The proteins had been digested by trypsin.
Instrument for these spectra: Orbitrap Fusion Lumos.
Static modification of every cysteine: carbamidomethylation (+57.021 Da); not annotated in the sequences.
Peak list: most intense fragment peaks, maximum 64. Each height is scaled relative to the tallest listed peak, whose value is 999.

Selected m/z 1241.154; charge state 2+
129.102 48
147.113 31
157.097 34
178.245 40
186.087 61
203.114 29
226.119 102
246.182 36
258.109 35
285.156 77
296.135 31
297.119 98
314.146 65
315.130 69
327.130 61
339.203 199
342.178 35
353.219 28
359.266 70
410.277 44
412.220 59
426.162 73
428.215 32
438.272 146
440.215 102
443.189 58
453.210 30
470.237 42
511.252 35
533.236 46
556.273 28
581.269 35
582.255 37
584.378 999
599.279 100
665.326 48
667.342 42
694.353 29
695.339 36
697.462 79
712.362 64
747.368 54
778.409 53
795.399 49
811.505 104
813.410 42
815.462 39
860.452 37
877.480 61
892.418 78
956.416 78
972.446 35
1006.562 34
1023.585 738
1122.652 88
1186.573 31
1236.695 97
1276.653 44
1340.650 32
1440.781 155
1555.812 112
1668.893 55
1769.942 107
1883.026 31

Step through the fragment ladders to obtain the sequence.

Precursor: m/z 1241.154; charge: 2+; neutral mass: 2480.293 Da.

y series, read from the C-terminus, beginning at water plus a proton (19.018):
y1 147.113: +128.095 = K
y2 246.182: +99.069 = V
y3 359.266: +113.084 = L/I
y5 584.378: +225.112 = possibly P + Q
y6 697.462: +113.084 = L/I
y7 811.505: +114.043 = N
y9 1023.585: +212.080 = possibly D + P
y10 1122.652: +99.067 = V
y11 1236.695: +114.043 = N
y13 1440.781: +204.086 = possibly F + G
y14 1555.812: +115.031 = D
y15 1668.893: +113.081 = L/I
y16 1769.942: +101.049 = T
y17 1883.026: +113.084 = L/I
From the final y ion to the full peptide (MH+): 598.27 = an unassigned stretch

b series (read from the N-terminus; start 1.007, a proton):
b 157.097: +156.090 = possibly R, or G + V
b 285.156: +128.059 = Q
b 342.178: +57.022 = G
b 470.237: +128.059 = Q
b 599.279: +129.042 = E
b 712.362: +113.083 = L/I
b 813.410: +101.048 = T

Reading, N- to C-terminus: {156.090}QGQELTLD{204.086}NV{212.080}NL{225.112}LVK (unresolved stretches are given as masses). L stands for leucine or isoleucine, which have the same mass.

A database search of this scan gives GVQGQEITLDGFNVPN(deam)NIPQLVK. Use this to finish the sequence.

156.090 Da is GV, whose residues add up to 156.090.
204.086 Da is GF, whose residues add up to 204.090.
212.080 Da is PN(deam), whose residues add up to 212.080.
225.112 Da is PQ, whose residues add up to 225.111.
Whole peptide: calculated 2480.291 Da, measured 2480.293.

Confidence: 0.90
Lower-ranked matches: GVQGQEITLDGFNVPNN(deam)IPQLVK [0.05]
Annotated peaks, taking the likeliest candidate:
m/z 129.102: a2
m/z 147.113: y1
m/z 157.097: b2
m/z 186.087: internal-QG
m/z 226.119: internal-PQ
m/z 246.182: y2
m/z 258.109: internal-QE
m/z 285.156: b3
m/z 297.119: internal-GQE-H2O
m/z 314.146: internal-QGQ
m/z 315.130: internal-GQE
m/z 327.130: internal-PN(deam)N
m/z 339.203: internal-IPQ
m/z 342.178: b4
m/z 359.266: y3
m/z 428.215: internal-GQEI
m/z 438.272: internal-PQLV
m/z 440.215: internal-PN(deam)NI
m/z 443.189: internal-QGQE
m/z 453.210: b5-NH3
m/z 470.237: b5
m/z 581.269: b6-H2O
m/z 582.255: b6-NH3
m/z 584.378: y5
m/z 599.279: b6
m/z 665.326: internal-PN(deam)NIPQ
m/z 694.353: b7-H2O
m/z 695.339: b7-NH3
m/z 697.462: y6
m/z 712.362: b7
m/z 778.409: y14++
m/z 795.399: b8-H2O
m/z 811.505: y7
m/z 813.410: b8
m/z 1006.562: y9-NH3
m/z 1023.585: y9
m/z 1122.652: y10
m/z 1236.695: y11
m/z 1440.781: y13
m/z 1555.812: y14
m/z 1668.893: y15
m/z 1769.942: y16
m/z 1883.026: y17